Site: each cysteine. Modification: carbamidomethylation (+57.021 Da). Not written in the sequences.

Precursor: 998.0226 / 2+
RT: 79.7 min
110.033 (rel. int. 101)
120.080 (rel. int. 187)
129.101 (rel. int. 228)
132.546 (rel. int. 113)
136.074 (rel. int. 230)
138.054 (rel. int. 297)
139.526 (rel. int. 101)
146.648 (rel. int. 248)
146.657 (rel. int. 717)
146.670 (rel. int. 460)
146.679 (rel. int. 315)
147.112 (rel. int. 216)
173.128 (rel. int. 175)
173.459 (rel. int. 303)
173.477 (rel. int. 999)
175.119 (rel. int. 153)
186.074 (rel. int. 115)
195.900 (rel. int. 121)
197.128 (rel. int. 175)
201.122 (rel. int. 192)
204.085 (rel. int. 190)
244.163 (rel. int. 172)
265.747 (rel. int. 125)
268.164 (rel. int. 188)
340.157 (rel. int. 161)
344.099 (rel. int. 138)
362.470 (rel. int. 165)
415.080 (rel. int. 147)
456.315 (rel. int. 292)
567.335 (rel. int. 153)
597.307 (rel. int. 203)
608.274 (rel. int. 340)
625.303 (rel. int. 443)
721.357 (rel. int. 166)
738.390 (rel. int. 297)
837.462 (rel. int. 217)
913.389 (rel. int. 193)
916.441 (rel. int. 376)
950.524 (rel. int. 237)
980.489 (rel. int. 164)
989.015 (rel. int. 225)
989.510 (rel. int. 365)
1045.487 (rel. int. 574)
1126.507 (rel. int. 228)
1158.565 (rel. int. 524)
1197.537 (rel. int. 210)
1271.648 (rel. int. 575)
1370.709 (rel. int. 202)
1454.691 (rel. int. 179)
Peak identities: y1 = 147.11; y4 = 456.32; y8 = 916.44; y9 = 1045.49; y10 = 1158.57; y11 = 1271.65; y12 = 1370.71; b2 = 197.13; b3 = 268.16; b6 = 625.30; b8 = 837.46; b9 = 950.52; y1-18 = 129.10; y5-17 = 567.34; b6-17 = 608.27; a6 = 597.31; parent-18(2+) = 989.02; parent-17(2+) = 989.51; PAGN internal = 340.16
Best hit: VPAGNWVLIEGCDQPIVK
P(correct): 99%
PTMs: only the fixed ones; Share of listed intensity explained: 44%; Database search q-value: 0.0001

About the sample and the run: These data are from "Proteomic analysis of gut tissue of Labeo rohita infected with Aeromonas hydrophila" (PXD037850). The analysed material came from Labeo rohita. The sample: material: intestine tissue; treatment: vehicle (PBS injection); time: 48 hours post infection. Proteins were proteolysed with trypsin. Instrument = Orbitrap Fusion; fragmentation = HCD.